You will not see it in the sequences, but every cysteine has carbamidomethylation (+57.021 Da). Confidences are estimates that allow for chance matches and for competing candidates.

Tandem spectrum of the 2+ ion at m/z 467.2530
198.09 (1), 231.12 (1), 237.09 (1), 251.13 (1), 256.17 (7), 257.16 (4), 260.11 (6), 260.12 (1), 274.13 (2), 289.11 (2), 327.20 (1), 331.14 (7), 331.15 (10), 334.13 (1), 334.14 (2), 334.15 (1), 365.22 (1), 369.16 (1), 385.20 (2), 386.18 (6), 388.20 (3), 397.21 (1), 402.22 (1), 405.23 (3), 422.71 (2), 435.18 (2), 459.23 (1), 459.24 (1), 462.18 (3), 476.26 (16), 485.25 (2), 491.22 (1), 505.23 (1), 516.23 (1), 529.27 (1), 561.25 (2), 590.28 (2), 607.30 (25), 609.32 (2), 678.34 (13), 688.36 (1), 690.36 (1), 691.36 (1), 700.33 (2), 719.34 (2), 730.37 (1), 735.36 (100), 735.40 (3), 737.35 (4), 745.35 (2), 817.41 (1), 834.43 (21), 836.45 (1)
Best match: VVGAMAMVR, 99%
Monoisotopic mass: 932.4936 Da
Neutral mass: 932.491 Da
Order not shown by the fragments: M7-R9
Marked peaks: b3 = 256.17 | y2-NH3 = 257.16 | b4 = 327.20 | int. GAMA = 331.14 | int. MAM = 334.13 | y3-NH3 = 388.20 | y3 = 405.23 | y4 = 476.26 | b6 = 529.27 | y5-NH3 = 590.28 | y5 = 607.30 | y6 = 678.34 | y7 = 735.36 | y8 = 834.43

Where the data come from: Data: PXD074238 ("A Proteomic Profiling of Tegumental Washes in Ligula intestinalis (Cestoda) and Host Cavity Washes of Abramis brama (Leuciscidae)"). Sample details: extract: PBS wash with protease inhibitors. The proteins underwent trypsin digestion. Data acquired on timsTOF Pro.